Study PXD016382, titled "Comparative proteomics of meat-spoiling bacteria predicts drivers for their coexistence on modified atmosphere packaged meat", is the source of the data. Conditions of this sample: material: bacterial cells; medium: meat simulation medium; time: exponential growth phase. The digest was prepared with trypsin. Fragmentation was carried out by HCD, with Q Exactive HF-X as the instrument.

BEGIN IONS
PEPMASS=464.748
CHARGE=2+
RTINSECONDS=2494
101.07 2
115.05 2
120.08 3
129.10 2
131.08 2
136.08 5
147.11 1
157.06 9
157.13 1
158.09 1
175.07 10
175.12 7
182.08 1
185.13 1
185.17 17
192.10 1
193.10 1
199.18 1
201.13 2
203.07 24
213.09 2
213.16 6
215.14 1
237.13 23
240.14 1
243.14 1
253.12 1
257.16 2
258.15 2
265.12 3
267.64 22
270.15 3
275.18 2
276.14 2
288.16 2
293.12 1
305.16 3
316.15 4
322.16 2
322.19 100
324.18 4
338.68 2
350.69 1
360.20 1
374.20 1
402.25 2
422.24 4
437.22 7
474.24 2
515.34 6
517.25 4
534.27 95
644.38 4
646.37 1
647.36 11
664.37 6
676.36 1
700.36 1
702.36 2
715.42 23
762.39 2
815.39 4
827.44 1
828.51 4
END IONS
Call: TYEIFQK 0.70
Neutral mass: 927.481 Da
Labelled peaks: 147.11 is y1; 275.18 is y2; 422.24 is y3; 664.37 is y5; 827.44 is y6; 265.12 is b2; 129.10 is y1-18; 257.16 is y2-18; 258.15 is y2-17; 646.37 is y5-18; 237.13 is a2; 101.07 is imm Q; 120.08 is imm F; 136.08 is imm Y